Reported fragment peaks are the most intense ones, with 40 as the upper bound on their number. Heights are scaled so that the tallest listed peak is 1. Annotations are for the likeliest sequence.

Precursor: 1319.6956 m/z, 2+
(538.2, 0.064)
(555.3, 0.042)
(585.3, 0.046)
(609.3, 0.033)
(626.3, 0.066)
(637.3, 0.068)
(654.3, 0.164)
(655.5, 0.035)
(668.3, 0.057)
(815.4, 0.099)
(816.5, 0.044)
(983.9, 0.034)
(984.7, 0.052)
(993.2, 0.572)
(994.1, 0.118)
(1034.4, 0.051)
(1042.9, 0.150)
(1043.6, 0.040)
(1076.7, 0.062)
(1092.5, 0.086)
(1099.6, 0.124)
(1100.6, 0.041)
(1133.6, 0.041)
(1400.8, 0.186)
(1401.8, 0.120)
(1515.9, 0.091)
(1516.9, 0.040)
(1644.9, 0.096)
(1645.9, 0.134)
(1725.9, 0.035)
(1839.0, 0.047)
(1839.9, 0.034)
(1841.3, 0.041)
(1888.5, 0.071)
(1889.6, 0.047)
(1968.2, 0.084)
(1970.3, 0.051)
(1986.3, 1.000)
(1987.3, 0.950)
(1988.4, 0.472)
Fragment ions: y6 = 668.3 | y7 = 815.4 | y10 = 1099.6 | y13 = 1400.8 | y14 = 1515.9 | y15 = 1644.9 | y18++ = 993.2 | y20++ = 1092.5 | b5 = 555.3 | b6 = 654.3 | b21++ = 1133.6 | y18-H2O++ = 983.9 | b5-NH3 = 538.2 | b6-NH3 = 637.3 | a6 = 626.3 | y19++ or y9 = 1042.9 | b6 M+1 = 655.5 | y7 M+1 = 816.5 | y10 M+1 = 1100.6 | y13 M+1 = 1401.8 | y14 M+1 = 1516.9
Interpretation: NLPMVVPGWEDSTLGNIFTGHIIK (highly likely, 90%)
Bonds covered: 10 of 23
From protein: Deoxyhypusine synthase (B9G79_07475, A0A1Z3N7H5)
Protein's organism: Bdellovibrio bacteriovorus
Neutral mass: 2637.377 Da

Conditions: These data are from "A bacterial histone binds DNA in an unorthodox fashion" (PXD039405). The peptides come from proteins digested with trypsin. Spectra were acquired by CID fragmentation. Fragments were measured at unit resolution, so match them within 0.5 m/z.